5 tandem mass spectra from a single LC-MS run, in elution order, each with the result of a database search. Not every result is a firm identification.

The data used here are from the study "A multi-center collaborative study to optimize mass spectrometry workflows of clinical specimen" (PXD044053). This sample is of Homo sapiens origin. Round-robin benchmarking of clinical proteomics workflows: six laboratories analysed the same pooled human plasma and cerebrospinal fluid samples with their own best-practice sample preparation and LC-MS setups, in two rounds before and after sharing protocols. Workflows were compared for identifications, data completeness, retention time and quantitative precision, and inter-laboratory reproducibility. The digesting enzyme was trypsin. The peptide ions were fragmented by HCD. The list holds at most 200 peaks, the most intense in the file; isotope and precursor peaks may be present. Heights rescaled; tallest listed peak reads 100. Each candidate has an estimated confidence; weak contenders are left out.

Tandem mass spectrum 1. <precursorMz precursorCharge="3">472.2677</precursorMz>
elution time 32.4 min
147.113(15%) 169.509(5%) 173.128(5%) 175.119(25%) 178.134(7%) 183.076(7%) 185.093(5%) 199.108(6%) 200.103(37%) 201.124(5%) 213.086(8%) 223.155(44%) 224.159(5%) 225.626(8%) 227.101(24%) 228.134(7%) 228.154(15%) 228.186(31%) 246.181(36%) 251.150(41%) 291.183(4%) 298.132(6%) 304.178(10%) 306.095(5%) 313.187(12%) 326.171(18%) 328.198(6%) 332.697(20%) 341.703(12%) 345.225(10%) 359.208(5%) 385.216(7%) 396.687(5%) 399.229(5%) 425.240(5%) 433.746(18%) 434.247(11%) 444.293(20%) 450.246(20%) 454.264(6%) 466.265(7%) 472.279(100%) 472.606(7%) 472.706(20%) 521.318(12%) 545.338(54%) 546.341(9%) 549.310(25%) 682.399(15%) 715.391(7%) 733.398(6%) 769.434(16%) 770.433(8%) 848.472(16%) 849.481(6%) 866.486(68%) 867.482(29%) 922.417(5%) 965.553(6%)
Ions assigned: 175.119 y1, 345.225 y3, 444.293 y4, 545.338 y5, 682.399 y6, 341.703 y6²⁺, 769.434 y7, 385.216 y7²⁺, 866.486 y8, 433.746 y8²⁺, 965.553 y9, 251.150 b2, 450.246 b4, 225.626 b4²⁺, 549.310 b5, 733.398 b7, 328.198 y3-NH3, 332.697 y6-H2O²⁺, 848.472 y8-H2O, 304.178 b3-H2O, 715.391 b7-H2O, 223.155 a2, 521.318 a5, 466.265 p-H2O³⁺, 173.128 int(TV-CO), 185.093 int(PS), 200.103 int(AQ), 201.124 int(TV), 228.134 int(QV), 313.187 int(LAQ), 224.159 a2 13C, 434.247 y8²⁺ 13C, 546.341 y5 13C, 770.433 y7 13C, 849.481 y8-H2O 13C, 867.482 y8 13C
Candidates, best first:
1. HLAQVPSHTVVAR (high)
Chemical formula: C62H103N21O17
Calculated mass: 1413.7841 Da
Bonds covered: 9 of 12
Taxon: Homo sapiens
Cleavage: one end was not made by the enzyme

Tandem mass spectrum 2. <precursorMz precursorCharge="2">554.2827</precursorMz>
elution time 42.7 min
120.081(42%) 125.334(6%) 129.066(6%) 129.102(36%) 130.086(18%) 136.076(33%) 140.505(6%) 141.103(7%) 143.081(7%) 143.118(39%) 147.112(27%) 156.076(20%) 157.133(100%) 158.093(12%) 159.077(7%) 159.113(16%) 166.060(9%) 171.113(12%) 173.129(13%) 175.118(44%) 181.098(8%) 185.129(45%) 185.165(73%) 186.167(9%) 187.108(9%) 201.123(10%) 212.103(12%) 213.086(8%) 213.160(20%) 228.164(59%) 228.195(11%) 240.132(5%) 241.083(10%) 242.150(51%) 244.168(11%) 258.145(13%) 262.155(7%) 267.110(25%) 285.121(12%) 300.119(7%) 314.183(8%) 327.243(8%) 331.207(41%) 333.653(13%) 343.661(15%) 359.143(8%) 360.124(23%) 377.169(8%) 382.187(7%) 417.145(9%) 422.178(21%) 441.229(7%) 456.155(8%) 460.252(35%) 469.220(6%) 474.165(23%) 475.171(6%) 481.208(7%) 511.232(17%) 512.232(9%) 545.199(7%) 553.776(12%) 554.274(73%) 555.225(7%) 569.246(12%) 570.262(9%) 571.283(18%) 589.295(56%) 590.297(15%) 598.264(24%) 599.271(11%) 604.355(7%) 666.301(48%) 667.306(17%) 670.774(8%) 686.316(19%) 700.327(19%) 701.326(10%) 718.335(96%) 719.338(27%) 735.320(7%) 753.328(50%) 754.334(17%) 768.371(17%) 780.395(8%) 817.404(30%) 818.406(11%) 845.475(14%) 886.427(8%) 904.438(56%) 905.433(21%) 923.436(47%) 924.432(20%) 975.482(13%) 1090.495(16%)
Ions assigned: 156.076 y1, 285.121 y2, 422.178 y3, 569.246 y4, 666.301 y5, 333.653 y5²⁺, 753.328 y6, 377.169 y6²⁺, 923.436 y8, 185.129 b2, 242.150 b3, 267.110 y2-H2O, 735.320 y6-H2O, 157.133 a2, 240.132 int(GIS-H2O), 258.145 int(GIS), 382.187 int(PFH), 469.220 int(SPFH), 511.232 int(PFHE), 120.081 immonium F, 512.232 int(PFHE) 13C, 667.306 y5 13C, 754.334 y6 13C, 924.432 y8 13C
Candidates, best first:
1. ALGISPFHEH (high)
Chemical formula: C51H74N14O14
Calculated mass: 1106.5509 Da
Bonds covered: 8 of 9
Taxon: Homo sapiens
Cleavage: one end was not made by the enzyme

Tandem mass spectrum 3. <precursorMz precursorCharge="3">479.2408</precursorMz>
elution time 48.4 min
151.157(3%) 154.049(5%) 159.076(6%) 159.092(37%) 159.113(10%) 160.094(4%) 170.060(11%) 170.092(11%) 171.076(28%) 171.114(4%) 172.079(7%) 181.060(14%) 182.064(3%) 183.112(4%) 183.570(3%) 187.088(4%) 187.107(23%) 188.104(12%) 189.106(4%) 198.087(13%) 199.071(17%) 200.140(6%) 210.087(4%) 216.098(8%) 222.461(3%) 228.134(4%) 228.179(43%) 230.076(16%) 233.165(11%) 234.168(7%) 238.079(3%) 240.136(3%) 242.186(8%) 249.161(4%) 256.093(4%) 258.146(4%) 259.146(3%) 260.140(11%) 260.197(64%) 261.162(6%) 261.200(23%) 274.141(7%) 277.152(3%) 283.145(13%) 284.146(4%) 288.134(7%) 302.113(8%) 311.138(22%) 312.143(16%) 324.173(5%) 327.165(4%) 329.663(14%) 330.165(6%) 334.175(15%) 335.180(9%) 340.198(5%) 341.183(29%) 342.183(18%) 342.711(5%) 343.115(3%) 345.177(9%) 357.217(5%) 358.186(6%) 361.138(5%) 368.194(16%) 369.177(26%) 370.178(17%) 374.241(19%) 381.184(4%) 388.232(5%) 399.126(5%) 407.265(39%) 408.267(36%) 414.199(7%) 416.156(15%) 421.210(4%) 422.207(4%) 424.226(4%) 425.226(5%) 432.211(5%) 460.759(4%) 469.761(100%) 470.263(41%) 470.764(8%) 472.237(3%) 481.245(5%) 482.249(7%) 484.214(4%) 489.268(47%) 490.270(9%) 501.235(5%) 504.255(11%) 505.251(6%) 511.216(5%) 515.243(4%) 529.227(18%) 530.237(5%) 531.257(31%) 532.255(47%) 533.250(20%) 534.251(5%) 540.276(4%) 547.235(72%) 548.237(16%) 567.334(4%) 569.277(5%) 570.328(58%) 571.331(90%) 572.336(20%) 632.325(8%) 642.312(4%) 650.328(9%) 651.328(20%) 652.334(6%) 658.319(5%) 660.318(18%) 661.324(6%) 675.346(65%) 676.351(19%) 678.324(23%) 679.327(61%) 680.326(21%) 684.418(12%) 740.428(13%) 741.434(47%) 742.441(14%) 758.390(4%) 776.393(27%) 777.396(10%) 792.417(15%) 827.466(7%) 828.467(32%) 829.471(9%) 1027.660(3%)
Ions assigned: 260.197 y2, 374.241 y3, 489.268 y4, 675.346 y5, 776.393 y6, 274.141 b2, 345.177 b3, 432.211 b4, 547.235 b5, 660.318 b6, 381.184 b7²⁺, 242.186 y2-H2O, 357.217 y3-NH3, 472.237 y4-NH3, 658.319 y5-NH3, 329.663 y5-NH3²⁺, 758.390 y6-H2O, 327.165 b3-H2O, 414.199 b4-H2O, 529.227 b5-H2O, 642.312 b6-H2O, 159.113 a1, 632.325 a6, 330.165 int(DLT), 361.138 int(SASD), 416.156 int(WDN), 159.092 immonium W, 160.094 immonium W 13C, 261.200 y2 13C, 490.270 y4 13C, 548.237 b5 13C, 661.324 b6 13C, 676.351 y5 13C, 777.396 y6 13C
Candidates, best first:
1. K(cm)SASDLTWDNLK (medium)

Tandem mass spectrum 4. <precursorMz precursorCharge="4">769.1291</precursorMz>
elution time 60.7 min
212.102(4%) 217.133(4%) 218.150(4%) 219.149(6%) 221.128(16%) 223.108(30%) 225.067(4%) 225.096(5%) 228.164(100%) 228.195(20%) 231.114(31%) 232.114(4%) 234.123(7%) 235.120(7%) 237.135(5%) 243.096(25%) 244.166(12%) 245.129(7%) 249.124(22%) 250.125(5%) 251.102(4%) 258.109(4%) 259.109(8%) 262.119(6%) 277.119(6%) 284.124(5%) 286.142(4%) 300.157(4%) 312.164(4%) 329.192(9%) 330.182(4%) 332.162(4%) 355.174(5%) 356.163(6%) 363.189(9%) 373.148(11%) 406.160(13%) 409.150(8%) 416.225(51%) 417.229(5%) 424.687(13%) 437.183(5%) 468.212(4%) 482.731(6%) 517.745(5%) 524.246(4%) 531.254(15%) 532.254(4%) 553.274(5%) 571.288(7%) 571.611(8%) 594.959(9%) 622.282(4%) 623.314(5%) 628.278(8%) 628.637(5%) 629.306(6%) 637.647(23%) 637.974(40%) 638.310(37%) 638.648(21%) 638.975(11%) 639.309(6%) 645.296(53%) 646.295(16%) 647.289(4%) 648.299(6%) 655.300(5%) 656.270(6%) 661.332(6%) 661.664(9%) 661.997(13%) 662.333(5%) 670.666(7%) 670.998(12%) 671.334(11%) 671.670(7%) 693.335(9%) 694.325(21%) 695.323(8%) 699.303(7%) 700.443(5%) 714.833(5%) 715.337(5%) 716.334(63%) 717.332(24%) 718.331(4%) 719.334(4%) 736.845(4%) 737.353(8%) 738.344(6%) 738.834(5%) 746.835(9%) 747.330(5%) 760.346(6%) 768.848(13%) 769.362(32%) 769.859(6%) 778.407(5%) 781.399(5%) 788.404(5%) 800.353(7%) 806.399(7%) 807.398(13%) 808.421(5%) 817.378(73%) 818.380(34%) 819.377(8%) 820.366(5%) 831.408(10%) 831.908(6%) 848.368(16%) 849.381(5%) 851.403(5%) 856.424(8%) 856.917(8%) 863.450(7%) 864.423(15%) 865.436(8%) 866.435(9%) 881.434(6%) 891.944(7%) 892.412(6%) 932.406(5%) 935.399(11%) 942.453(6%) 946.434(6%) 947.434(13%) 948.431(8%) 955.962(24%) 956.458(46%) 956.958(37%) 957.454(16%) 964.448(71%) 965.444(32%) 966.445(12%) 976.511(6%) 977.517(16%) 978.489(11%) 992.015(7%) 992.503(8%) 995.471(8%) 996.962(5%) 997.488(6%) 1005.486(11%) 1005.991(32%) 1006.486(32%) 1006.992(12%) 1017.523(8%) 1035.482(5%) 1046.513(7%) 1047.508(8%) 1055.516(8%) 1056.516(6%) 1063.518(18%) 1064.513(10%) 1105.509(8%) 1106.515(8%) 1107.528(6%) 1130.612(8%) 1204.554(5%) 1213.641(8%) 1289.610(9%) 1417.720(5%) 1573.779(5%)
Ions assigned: 329.192 y3, 416.225 y4, 531.254 y5, 645.296 y6, 716.334 y7, 817.378 y8, 964.448 y9, 482.731 y9²⁺, 1063.518 y10, 1005.486 y18²⁺, 670.666 y18³⁺, 737.353 y20³⁺, 251.102 b2, 437.183 b3, 694.325 b5, 807.398 b6, 864.423 b7, 977.517 b8, 856.424 b14²⁺, 571.288 b14³⁺, 891.944 b15²⁺, 594.959 b15³⁺, 956.458 b16²⁺, 637.974 b16³⁺, 1005.991 b17²⁺, 670.998 b17³⁺, 1055.516 b18²⁺, 312.164 y3-NH3, 628.278 y6-NH3, 699.303 y7-NH3, 800.353 y8-NH3, 946.434 y9-H2O, 947.434 y9-NH3, 996.962 y18-NH3²⁺, 1046.513 b9-H2O, 1047.508 b9-NH3, 997.488 b17-NH3²⁺, 223.108 a2, 217.133 int(PF-CO), 221.128 int(FT-CO), 231.114 int(FT-H2O), 245.129 int(PF), 249.124 int(FT), 300.157 int(AEV), 332.162 int(SPF), 232.114 int(FT-H2O) 13C, 250.125 int(FT) 13C, 417.229 y4 13C, 532.254 y5 13C, 638.310 b16³⁺ 13C, 638.648 b16³⁺ 13C2, 646.295 y6 13C, 671.334 b17³⁺ 13C, 671.670 b17³⁺ 13C2, 695.323 b5 13C, 717.332 y7 13C, 718.331 y7 13C2, 818.380 y8 13C, 819.377 y8 13C2, 948.431 y9-NH3 13C, 956.958 b16²⁺ 13C, 957.454 b16²⁺ 13C2, 965.444 y9 13C, 966.445 y9 13C2, 1006.486 b17²⁺ 13C, 1006.992 b17²⁺ 13C2, 1064.513 y10 13C
Candidates, best first:
1. SYWK(cm)ALGISPFHEHAEVVFTANDSGPR (medium)

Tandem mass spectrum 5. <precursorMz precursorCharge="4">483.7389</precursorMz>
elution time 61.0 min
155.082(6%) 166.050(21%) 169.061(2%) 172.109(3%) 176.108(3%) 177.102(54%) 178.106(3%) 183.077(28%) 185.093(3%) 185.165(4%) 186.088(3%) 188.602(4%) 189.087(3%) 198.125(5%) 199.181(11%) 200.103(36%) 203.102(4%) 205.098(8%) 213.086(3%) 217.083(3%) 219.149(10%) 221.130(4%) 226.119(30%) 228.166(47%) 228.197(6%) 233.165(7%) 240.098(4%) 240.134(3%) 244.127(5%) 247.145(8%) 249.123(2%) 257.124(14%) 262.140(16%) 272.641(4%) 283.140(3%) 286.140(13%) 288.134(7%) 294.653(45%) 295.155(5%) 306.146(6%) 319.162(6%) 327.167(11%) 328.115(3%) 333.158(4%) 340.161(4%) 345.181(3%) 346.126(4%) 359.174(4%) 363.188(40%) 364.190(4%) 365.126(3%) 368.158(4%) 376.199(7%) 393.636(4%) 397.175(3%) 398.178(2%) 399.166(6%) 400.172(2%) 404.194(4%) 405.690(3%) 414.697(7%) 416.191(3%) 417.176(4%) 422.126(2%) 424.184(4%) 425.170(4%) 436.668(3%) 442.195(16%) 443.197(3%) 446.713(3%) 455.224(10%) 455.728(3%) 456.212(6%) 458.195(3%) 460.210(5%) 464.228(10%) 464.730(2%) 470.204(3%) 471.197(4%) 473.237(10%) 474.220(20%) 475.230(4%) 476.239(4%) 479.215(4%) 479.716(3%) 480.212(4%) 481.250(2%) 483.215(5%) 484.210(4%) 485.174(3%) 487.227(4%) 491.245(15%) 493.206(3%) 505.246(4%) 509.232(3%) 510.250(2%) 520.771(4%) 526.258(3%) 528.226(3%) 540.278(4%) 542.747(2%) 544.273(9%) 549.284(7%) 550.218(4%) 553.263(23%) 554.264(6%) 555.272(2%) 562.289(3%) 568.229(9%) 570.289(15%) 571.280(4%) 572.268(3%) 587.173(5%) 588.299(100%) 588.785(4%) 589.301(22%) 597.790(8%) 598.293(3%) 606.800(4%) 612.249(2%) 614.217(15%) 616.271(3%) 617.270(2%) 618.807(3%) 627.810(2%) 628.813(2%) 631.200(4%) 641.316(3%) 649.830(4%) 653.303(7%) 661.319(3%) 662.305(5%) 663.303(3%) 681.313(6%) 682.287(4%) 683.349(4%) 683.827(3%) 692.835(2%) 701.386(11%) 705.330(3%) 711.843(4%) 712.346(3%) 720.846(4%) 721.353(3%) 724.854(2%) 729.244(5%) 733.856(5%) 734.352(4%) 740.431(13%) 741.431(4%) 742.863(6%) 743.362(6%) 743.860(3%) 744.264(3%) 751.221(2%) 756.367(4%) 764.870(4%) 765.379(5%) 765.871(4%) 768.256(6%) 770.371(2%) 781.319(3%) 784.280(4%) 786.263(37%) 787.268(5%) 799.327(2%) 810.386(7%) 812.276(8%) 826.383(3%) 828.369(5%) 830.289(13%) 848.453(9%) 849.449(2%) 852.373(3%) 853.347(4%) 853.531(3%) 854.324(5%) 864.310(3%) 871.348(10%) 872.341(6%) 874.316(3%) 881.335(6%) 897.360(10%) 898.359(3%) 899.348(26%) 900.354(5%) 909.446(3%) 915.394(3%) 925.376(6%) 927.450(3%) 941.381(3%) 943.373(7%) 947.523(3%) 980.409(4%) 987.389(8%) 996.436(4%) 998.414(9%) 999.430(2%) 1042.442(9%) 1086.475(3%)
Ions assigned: 262.140 y2, 363.188 y3, 491.245 y4, 588.299 y5, 294.653 y5²⁺, 701.386 y6, 848.453 y7, 947.523 y8, 649.830 y11²⁺, 200.103 b2, 257.124 b3, 404.194 b4, 505.246 b5, 872.341 b8, 244.127 y2-H2O, 345.181 y3-H2O, 473.237 y4-H2O, 474.220 y4-NH3, 570.289 y5-H2O, 286.140 y5-NH3²⁺, 641.316 y11-NH3²⁺, 756.367 y13-NH3²⁺, 183.077 b2-NH3, 240.098 b3-NH3, 487.227 b5-H2O, 616.271 b6-H2O, 854.324 b8-H2O, 172.109 a2, 376.199 a4, 288.134 int(GFT-H2O), 306.146 int(GFT), 327.167 int(PQT), 333.158 int(QGF), 442.195 int(PQTD), 295.155 y5²⁺ 13C, 364.190 y3 13C, 443.197 int(PQTD) 13C, 589.301 y5 13C, 849.449 y7 13C
Candidates, best first:
1. AQGFTEDTIVFLPQTDK plus a sodium ion in place of a proton (+21.982 Da), site not determined (fairly high)
Taxon: Homo sapiens